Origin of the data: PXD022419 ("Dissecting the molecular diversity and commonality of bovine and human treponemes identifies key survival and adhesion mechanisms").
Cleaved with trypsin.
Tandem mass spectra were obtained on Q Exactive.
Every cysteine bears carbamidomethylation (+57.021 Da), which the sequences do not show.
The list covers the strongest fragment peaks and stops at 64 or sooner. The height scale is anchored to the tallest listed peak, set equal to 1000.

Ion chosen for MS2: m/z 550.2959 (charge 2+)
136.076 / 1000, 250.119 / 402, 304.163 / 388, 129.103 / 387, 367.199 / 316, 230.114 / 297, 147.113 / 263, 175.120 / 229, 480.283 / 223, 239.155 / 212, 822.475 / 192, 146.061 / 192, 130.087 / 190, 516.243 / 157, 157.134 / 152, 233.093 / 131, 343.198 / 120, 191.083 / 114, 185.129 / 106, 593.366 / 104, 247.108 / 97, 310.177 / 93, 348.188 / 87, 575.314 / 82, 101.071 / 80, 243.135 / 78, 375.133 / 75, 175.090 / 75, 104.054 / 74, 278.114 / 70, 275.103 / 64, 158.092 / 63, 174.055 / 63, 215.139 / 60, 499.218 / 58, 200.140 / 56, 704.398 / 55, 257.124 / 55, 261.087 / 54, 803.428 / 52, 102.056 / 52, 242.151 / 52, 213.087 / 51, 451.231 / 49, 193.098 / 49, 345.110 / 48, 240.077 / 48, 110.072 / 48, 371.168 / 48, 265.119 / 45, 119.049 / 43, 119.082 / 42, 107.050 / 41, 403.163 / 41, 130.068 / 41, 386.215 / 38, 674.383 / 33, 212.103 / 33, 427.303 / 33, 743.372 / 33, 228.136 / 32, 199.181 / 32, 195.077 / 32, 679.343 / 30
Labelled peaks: 101.071: immonium Q | 129.103: y1-18 | 130.087: y1-17 | 136.076: immonium Y | 147.113: y1 | 250.119: a2 | 261.087: b2-17 | 278.114: b2 | 310.177: y2 | 343.198: internal TQI | 367.199: y3 | 480.283: y4 | 593.366: y5 | 704.398: y6-17 | 822.475: y7
Top candidate: NYTQIIGYK
Assignment confidence: 0.99
Mods: none
Elemental formula: C51H78N12O15
Observed mass: 1098.577 Da